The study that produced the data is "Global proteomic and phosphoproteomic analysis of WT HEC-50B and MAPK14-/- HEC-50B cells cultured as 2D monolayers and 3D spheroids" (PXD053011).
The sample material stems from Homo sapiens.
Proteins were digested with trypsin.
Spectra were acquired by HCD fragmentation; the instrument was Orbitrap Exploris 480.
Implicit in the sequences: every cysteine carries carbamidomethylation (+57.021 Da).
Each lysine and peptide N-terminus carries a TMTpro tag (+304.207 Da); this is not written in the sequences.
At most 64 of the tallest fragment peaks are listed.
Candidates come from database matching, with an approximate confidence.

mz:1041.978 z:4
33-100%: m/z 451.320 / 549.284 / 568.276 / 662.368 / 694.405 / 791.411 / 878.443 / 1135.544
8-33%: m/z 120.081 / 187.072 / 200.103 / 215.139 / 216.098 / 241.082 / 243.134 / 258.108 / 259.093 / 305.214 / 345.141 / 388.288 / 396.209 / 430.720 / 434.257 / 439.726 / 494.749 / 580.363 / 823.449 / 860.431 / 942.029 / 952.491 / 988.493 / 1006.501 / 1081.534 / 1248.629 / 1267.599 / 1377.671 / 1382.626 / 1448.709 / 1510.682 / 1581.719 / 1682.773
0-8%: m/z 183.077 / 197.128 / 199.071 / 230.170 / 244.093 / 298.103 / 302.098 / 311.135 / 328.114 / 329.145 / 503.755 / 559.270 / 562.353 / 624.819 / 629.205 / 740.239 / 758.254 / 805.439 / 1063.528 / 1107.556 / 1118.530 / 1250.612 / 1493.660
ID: EDIESQEIEAQEGEDDTFLTAQDGEEEENEK
Probability: 0.99
Calculated monoisotopic mass: 4163.8799 Da; Bond coverage: 21 of 30; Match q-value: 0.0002; Organism: Homo sapiens; Observed mass: 4163.883 Da
Assigned peaks:
120.081 imm F
187.072 int EG
197.128 int LT-H2O
200.103 int AQ
215.139 int LT
216.098 int SQ
241.082 int EE-H2O
243.134 int IE
244.093 int QD
258.108 int QE
259.093 int EE
302.098 int GED
305.214 cleaved tag
311.135 int EAQ-H2O
329.145 int EAQ
345.141 int ESQ
434.257 b1
451.320 y1
549.284 b2
562.353 y2-H2O
580.363 y2
662.368 b3
694.405 y3
791.411 b4
805.439 y4-H2O
823.449 y4
860.431 b5-H2O
878.443 b5
952.491 y5
988.493 b6-H2O
1006.501 b6
1063.528 y6-H2O
1081.534 y6
1107.556 a7
1135.544 b7
1248.629 b8
1267.599 y8
1377.671 b9
1382.626 y9
1448.709 b10
1493.660 y10-NH3
1510.682 y10
1581.719 y11
1682.773 y12